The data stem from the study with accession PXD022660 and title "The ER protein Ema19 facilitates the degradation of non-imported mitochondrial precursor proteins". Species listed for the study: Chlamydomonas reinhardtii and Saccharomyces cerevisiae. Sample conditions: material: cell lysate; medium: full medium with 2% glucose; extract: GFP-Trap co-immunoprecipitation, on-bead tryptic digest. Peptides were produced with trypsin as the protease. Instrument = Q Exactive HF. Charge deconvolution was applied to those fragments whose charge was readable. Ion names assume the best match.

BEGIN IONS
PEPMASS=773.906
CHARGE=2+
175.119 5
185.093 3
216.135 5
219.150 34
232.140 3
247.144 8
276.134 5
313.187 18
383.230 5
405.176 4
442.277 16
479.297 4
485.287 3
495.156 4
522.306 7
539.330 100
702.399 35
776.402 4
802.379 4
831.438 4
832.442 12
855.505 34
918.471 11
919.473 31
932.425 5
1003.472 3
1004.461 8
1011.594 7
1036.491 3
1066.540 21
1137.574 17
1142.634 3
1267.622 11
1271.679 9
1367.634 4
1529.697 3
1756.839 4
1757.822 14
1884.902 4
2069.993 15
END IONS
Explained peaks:
175.12  y1 +R
232.14  y2 +G
855.51  y8
1011.59  y10 +GV
1142.63  y11 +M
1271.68  y12 +E
276.13  b2 +FQ
405.18  b3 +E
Peptide: FQEMGVPIVSNIGR, probability 90%
Elemental formula: C68H111N19O20S; Calculated mass: 1545.7973 Da; Explained intensity: 14%; Bond coverage: 6 of 13; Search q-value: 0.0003